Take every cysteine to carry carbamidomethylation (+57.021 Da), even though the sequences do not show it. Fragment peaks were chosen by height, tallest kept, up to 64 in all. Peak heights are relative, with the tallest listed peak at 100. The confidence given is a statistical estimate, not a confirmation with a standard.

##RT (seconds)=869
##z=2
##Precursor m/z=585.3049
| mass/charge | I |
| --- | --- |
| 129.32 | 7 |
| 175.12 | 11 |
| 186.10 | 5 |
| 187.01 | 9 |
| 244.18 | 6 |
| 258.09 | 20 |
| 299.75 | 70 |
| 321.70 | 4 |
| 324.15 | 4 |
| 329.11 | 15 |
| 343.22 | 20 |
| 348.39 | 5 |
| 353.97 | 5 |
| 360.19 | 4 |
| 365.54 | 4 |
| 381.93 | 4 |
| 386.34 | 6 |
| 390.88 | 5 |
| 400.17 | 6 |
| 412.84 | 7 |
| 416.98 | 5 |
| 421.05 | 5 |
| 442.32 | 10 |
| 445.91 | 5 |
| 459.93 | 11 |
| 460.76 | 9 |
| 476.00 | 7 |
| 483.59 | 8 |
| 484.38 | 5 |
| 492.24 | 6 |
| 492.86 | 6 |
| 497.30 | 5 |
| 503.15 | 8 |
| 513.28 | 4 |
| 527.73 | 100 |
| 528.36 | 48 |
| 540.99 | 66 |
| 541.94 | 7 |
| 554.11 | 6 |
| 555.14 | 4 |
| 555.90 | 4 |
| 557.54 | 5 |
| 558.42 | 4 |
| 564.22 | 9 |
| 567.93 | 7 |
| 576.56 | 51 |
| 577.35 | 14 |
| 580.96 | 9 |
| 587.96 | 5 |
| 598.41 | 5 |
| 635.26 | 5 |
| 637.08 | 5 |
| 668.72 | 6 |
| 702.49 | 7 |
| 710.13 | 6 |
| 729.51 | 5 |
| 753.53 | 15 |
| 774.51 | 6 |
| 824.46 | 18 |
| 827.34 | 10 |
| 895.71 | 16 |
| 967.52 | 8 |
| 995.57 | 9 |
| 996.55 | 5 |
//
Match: DAAAAGDRVPAR 99%
Chemical formula: C47H80N18O17
Mass error: +0.3 ppm
Share of listed intensity explained: 39%
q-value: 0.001
Source protein: Phytoene desaturase (Mchl_2953, B7KQM8)
Location: 294-305
Species: Methylorubrum extorquens
Precursor neutral mass: 1168.595 Da
Labelled peaks: y1 = 175.12, y3 = 343.22, y4 = 442.32, y5 = 598.41, y10²⁺ = 492.24, y11²⁺ = 527.73, b2 = 187.01, b3 = 258.09, b4 = 329.11, b5 = 400.17, b9 = 827.34, b11 = 995.57, y8-NH3 = 824.46, a11 = 967.52, precursor-H2O²⁺ = 576.56, b11 isotope = 996.55

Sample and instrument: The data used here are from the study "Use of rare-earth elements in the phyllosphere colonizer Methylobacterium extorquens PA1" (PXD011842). The sample derives from Methylorubrum extorquens PA1. Sample conditions: strain: PA1; material: bacterial cells; setting: in planta (Arabidopsis thaliana phyllosphere). The protein sample was treated with trypsin for digestion. Instrument used: Orbitrap Fusion. Fragmentation used: HCD. Low-resolution MS/MS; allow 0.5 m/z on fragment masses.